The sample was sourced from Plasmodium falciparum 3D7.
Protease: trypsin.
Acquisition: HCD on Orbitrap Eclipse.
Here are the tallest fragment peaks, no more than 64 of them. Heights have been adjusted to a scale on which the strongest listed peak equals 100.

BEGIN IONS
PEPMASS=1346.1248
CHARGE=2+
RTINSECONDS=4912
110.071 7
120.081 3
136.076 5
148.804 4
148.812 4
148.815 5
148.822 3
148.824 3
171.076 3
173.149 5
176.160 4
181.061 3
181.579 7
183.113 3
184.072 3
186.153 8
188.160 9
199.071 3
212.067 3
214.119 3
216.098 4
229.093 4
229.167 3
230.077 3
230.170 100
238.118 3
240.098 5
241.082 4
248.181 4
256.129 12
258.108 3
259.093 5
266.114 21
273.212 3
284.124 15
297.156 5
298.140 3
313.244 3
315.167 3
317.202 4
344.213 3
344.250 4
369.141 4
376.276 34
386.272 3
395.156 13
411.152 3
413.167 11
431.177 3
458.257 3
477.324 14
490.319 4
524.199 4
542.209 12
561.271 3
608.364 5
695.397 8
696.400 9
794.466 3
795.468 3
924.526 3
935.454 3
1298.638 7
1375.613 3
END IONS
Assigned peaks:
m/z 230.170: intact tag
m/z 376.276: y1
m/z 284.124: b3-H2O
m/z 477.324: y2
m/z 542.209: b5-H2O
m/z 413.167: b4-H2O
m/z 695.397: y4
m/z 1298.638: y9-H2O
m/z 608.364: y3
m/z 297.156: int. VSQ-H2O
m/z 794.466: y5
m/z 431.177: b4
m/z 315.167: int. VSQ
Proposed peptide: (+42.01)-ASTEEVSQERSENS(+79.97)IQVSMTK(+229.16) [moderate] / (+42.01)-ASTEEVSQERS(+79.97)ENSIQVSMTK(+229.16) [very weak]
Protein: Endonuclease ALBA3 (ALBA3, Q8IJX8); Taxon: Plasmodium falciparum; Observed mass: 2690.235 Da